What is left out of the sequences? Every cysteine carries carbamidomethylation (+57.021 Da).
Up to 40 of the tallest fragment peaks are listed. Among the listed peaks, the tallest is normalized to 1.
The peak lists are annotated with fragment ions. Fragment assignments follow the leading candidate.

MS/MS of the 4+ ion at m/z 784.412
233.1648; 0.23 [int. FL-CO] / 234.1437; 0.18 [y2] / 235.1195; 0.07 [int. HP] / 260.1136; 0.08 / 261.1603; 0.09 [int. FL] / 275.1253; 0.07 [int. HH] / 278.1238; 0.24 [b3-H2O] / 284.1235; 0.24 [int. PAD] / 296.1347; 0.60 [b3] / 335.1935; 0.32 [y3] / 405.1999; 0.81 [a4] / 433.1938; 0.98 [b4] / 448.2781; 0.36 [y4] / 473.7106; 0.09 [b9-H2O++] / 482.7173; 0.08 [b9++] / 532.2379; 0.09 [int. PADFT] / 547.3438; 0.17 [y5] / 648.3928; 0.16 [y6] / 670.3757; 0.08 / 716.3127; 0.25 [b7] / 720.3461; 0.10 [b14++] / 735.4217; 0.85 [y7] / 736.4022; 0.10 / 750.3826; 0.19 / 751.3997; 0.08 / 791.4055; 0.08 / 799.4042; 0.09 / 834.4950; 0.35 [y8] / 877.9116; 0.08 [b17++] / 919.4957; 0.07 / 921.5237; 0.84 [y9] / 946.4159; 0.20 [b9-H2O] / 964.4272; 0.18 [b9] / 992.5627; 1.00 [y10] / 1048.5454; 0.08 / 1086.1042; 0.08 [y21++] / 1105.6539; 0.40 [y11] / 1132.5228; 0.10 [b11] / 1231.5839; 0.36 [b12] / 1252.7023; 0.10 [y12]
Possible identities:
* ASHHPADFTPAVHASLDKFLASVSTVLTSK (low)
* ASHHPADFTPAVHASLDKFIASVSTVLTSK (low)
Precursor neutral mass: 3133.619 Da

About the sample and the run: Protease: trypsin. The data come from Q Exactive Plus.